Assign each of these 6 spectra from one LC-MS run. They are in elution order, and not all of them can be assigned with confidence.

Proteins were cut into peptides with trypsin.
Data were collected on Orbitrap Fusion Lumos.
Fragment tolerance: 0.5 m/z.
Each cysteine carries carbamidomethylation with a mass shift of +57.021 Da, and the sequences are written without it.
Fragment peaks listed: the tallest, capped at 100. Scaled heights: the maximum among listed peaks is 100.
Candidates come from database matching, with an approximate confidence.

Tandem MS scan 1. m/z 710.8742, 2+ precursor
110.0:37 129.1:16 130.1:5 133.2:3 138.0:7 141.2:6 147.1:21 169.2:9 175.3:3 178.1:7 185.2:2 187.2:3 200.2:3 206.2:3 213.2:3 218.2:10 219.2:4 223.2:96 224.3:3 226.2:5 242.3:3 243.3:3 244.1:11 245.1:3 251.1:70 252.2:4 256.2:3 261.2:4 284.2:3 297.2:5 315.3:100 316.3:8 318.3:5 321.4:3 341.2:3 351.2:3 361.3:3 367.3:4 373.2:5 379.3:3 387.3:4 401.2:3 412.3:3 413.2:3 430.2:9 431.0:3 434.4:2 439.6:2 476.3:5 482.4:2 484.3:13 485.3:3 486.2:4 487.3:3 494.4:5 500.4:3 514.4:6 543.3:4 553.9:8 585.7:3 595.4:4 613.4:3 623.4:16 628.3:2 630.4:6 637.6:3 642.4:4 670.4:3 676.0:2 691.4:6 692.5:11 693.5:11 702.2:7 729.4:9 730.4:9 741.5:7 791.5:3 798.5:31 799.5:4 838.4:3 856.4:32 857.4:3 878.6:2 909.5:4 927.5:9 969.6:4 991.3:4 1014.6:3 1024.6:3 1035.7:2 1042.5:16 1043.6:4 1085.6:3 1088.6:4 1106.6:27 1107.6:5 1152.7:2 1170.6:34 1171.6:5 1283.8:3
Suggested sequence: HIKDEPASLDPAK
Probability: 99%
Calculated monoisotopic mass: 1419.7358 Da; Precursor error: -1.4 ppm; Bonds covered: 11 of 12; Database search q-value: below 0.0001
Assigned peaks: {"y1-H2O+": 129.1, "y1+": 147.1, "y2-H2O+": 200.2, "y2+": 218.2, "a2+": 223.2, "b2+": 251.1, "y3-H2O+": 297.2, "y3+": 315.3, "b3-H2O+": 361.3, "b3+": 379.3, "y4-NH3+": 413.2, "y4+": 430.2, "y4+ M+1": 431.0, "b4-H2O+": 476.3, "b4+": 494.4, "y5+": 543.3, "a5+": 595.4, "y6-NH3+": 613.4, "b5+": 623.4, "y6+": 630.4, "b7+": 791.5, "y8+": 798.5, "y8+ M+1": 799.5, "b8+": 878.6, "y9-H2O+": 909.5, "y9+": 927.5, "y10-H2O+": 1024.6, "y10+": 1042.5, "y10+ M+1": 1043.6, "b10-H2O+": 1088.6, "b10+": 1106.6, "b10+ M+1": 1107.6, "y11+": 1170.6, "y11+ M+1": 1171.6, "y12+": 1283.8}

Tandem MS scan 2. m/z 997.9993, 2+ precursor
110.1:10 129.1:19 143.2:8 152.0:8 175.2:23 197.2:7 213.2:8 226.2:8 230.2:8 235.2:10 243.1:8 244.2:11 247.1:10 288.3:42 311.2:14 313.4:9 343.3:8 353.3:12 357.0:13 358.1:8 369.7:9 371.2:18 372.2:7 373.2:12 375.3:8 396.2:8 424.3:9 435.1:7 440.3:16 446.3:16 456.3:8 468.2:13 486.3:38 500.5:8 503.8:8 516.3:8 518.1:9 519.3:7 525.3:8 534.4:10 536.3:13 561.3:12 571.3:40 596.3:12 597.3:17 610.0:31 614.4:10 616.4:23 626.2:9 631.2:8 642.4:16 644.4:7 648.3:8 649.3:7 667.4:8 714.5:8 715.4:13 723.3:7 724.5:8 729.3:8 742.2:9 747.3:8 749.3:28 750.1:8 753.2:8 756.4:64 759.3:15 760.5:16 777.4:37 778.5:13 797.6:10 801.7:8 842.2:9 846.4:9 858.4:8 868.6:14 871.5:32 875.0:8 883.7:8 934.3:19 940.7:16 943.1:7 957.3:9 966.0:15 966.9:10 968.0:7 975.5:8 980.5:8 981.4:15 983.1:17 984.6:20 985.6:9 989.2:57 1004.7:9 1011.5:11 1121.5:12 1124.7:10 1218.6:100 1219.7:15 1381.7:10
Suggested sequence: KLEDQYPHLDNAPGEIR
Probability: 99%
Calculated monoisotopic mass: 1993.9858 Da; Precursor error: -0.9 ppm; Bonds covered: 13 of 16; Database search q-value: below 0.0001
Assigned peaks: {"immonium H": 110.1, "y1+": 175.2, "y2+": 288.3, "a3+": 343.3, "b3+": 371.2, "y4-H2O+": 456.3, "b4-H2O+": 468.2, "b4+": 486.3, "y10++": 561.3, "y5+": 571.3, "b5-H2O+": 596.3, "b5-NH3+": 597.3, "y11++": 610.0, "b5+": 614.4, "y6+": 642.4, "y7+": 756.4, "b6+": 777.4, "b6+ M+1": 778.5, "a7+": 846.4, "y8+": 871.5, "y16++": 934.3, "y9+": 984.6, "y9+ M+1": 985.6, "parent-H2O++": 989.2, "b8+": 1011.5, "y10+": 1121.5, "b9+": 1124.7, "y11+": 1218.6, "y11+ M+1": 1219.7, "y12+": 1381.7}

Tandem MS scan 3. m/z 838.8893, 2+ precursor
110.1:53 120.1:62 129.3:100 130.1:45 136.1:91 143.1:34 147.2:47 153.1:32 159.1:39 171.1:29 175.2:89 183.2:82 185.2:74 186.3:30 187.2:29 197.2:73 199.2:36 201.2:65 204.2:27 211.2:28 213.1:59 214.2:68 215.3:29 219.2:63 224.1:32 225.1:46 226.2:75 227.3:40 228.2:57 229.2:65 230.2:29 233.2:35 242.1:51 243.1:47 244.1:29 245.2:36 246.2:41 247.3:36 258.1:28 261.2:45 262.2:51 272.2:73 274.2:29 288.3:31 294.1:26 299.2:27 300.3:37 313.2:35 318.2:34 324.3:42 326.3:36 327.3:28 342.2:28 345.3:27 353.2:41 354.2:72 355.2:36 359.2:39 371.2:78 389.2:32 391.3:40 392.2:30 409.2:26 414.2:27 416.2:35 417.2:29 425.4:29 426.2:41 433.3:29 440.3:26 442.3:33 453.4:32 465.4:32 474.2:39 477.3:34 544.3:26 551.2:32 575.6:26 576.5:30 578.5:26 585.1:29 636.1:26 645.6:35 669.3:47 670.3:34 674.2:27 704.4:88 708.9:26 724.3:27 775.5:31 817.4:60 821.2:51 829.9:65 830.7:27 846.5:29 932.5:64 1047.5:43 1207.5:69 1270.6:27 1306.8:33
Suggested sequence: QLEVCDDICQQIR
Probability: 99%
Calculated monoisotopic mass: 1675.7658 Da; Precursor error: -1.0 ppm; Bonds covered: 11 of 12; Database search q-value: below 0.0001
Assigned peaks: {"y1+": 175.2, "a2+": 214.2, "b2-H2O+": 224.1, "b2-NH3+": 225.1, "b2+": 242.1, "y2+": 288.3, "b3-H2O+": 353.2, "b3-NH3+": 354.2, "b3+": 371.2, "y6++": 409.2, "y3+": 416.2, "y4+": 544.3, "y5+": 704.4, "y6+": 817.4, "parent-H2O++": 829.9, "y7+": 932.5, "y8+": 1047.5, "y9+": 1207.5, "y10+": 1306.8}

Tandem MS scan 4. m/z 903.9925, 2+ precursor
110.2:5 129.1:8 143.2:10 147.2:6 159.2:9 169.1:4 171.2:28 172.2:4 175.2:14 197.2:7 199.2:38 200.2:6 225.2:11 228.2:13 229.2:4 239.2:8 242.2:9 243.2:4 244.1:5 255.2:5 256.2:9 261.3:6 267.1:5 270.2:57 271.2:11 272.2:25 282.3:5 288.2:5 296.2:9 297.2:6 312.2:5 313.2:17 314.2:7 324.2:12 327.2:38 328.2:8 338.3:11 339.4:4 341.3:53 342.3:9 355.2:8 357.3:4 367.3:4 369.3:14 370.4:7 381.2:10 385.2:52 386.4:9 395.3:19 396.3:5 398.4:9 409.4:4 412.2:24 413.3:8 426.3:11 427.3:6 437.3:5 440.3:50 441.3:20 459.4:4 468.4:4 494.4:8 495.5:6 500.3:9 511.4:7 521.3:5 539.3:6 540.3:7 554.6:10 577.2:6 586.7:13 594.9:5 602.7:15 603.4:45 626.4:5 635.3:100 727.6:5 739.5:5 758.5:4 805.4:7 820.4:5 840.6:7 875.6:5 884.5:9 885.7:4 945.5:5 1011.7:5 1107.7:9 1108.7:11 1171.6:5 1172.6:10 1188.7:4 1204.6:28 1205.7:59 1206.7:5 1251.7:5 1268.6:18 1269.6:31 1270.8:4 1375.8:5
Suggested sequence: VVAVGLPPEAM[Oxidation]NLDIPR
Probability: 99%
Calculated monoisotopic mass: 1805.9710 Da; Precursor error: -0.3 ppm; Bonds covered: 12 of 16; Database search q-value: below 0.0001
Assigned peaks: {"a2+": 171.2, "y1+": 175.2, "b2+": 199.2, "a3+": 242.2, "y2-NH3+": 255.2, "b3+": 270.2, "y2+": 272.2, "a4+": 341.3, "y3-H2O+": 367.3, "b4+": 369.3, "y3+": 385.2, "y3+ M+1": 386.4, "a5+": 398.4, "b5+": 426.3, "y4+": 500.3, "a6+": 511.4, "b6-H2O+": 521.3, "b6+": 539.3, "y10++": 586.7, "y11++": 635.3, "y6+": 727.6, "y8+": 945.5, "y10+": 1171.6, "y11+": 1268.6}

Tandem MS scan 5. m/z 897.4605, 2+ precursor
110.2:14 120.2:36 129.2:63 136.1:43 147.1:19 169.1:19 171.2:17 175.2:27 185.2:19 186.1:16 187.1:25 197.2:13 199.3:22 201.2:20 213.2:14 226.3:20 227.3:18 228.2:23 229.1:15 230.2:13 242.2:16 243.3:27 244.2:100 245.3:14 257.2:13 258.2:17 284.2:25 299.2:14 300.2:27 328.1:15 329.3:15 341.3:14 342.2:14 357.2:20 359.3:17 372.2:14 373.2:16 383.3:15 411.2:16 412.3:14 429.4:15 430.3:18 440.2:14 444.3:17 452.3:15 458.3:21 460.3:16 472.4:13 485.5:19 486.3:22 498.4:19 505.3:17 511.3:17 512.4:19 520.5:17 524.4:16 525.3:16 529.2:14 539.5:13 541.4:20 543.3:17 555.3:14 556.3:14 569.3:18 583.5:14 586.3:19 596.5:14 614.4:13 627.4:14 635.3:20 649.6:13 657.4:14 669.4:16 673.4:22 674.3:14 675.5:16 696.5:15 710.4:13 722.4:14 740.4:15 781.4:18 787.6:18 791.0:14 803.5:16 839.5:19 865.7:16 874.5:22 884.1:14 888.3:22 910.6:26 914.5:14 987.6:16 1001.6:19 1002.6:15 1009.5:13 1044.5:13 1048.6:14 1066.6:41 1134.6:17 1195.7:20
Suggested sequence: no reliable match

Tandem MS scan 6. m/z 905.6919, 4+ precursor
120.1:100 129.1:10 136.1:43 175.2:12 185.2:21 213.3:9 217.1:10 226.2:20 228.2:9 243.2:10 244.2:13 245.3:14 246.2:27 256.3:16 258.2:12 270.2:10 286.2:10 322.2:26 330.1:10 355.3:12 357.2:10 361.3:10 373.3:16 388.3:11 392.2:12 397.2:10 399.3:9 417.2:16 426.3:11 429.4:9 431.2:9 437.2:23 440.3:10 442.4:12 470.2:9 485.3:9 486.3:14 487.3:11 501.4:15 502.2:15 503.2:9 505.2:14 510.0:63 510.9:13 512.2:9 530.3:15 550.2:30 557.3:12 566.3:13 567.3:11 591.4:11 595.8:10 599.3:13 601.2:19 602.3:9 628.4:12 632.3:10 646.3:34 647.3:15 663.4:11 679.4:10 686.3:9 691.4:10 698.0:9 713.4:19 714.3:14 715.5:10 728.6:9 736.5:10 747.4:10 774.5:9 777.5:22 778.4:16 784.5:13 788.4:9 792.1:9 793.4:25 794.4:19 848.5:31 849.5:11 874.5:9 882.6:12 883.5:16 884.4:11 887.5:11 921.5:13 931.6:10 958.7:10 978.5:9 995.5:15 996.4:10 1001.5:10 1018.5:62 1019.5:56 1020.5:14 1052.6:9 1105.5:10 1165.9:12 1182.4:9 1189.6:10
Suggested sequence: VLGTNFDGSQNGVFTDRPGVLSTDFFANLLDM[Oxidation]R
Probability: 99%
Calculated monoisotopic mass: 3618.7413 Da; Precursor error: -0.8 ppm; Bonds covered: 14 of 32; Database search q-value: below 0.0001
Assigned peaks: {"immonium F": 120.1, "b3++": 136.1, "y1+": 175.2, "a2+": 185.2, "b2+": 213.3, "b3+": 270.2, "y2+": 322.2, "y3+": 437.2, "b5+": 485.3, "y4+": 550.2, "b6+": 632.3, "y5+": 663.4, "b7+": 747.4, "y6+": 777.5, "y7+": 848.5, "y7+ M+1": 849.5, "y8-NH3+": 978.5, "y8+": 995.5, "y8+ M+1": 996.4, "b10-H2O+": 1001.5, "b23++": 1182.4}